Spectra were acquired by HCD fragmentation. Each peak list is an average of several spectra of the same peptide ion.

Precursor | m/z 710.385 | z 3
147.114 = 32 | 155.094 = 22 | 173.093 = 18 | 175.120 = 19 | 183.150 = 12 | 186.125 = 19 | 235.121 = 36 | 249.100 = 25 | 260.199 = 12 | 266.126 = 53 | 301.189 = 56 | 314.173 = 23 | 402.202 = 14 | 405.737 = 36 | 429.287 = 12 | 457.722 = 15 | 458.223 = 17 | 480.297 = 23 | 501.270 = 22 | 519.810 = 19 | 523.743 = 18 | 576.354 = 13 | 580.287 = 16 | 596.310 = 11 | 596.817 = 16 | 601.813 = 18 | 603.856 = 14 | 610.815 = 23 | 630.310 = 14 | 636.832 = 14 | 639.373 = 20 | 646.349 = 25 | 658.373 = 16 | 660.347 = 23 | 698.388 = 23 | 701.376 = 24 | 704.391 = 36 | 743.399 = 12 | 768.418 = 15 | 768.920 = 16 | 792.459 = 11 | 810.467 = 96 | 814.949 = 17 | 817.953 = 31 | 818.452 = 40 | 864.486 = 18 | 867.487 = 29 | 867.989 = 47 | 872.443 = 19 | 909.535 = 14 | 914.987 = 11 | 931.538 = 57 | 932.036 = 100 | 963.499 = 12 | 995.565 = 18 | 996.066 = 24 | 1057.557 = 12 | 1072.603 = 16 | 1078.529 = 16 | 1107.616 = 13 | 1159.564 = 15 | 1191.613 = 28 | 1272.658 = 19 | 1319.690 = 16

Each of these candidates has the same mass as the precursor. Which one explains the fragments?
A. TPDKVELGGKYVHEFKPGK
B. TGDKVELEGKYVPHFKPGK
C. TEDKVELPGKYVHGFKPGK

Option B, TGDKVELEGKYVPHFKPGK. Matching b and y ions: 6 for A, 20 for B and 6 for C.

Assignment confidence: near certain, 99%
Explained peaks: 147.114 y1, 301.189 y3, 429.287 y4, 576.354 y5, 810.467 y7, 405.737 y7 2+, 909.535 y8, 1072.603 y9, 814.949 y14 2+, 864.486 y15 2+, 402.202 b4, 501.270 b5, 630.310 b6, 743.399 b7, 872.443 b8, 1057.557 b10, 610.815 b11 2+, 1319.690 b12, 660.347 b12 2+, 914.987 b16 2+, 186.125 y2-H2O, 601.813 b11-H2O 2+, 704.391 precursor-H2O 3+